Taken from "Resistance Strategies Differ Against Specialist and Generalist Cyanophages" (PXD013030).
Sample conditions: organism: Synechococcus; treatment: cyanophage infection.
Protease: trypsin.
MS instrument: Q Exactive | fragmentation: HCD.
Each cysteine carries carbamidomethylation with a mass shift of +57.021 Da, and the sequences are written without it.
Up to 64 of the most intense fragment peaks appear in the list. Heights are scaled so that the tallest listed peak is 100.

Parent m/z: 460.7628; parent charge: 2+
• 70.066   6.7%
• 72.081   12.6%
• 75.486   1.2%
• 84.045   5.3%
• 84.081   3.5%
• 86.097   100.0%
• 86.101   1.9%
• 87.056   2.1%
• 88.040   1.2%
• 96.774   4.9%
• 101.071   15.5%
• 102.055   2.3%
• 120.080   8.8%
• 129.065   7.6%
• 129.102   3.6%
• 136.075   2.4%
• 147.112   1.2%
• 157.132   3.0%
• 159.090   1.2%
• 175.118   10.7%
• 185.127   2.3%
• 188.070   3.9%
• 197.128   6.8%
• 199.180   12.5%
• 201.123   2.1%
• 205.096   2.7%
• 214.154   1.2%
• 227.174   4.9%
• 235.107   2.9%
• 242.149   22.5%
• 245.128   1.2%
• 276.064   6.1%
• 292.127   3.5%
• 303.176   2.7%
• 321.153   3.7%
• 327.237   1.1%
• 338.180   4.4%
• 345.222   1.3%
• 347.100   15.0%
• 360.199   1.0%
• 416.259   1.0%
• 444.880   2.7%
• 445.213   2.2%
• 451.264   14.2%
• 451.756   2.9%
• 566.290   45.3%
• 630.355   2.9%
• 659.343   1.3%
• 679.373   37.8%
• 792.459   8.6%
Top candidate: AIGLDIYR [very high, 98%]
Modified residues: none; Precursor mass error: -1.8 ppm; Precursor neutral mass: 919.511 Da; Order not shown by the fragments: A1-I2
Explained peaks: 86.097 -> imm(L/I); 88.040 -> imm(D); 136.075 -> imm(Y); 157.132 -> a2; 175.118 -> y1; 185.127 -> b2; 214.154 -> a3; 242.149 -> b3; 321.153 -> y2-17; 338.180 -> y2; 451.264 -> y3; 451.756 -> precursor-18^2; 566.290 -> y4; 679.373 -> y5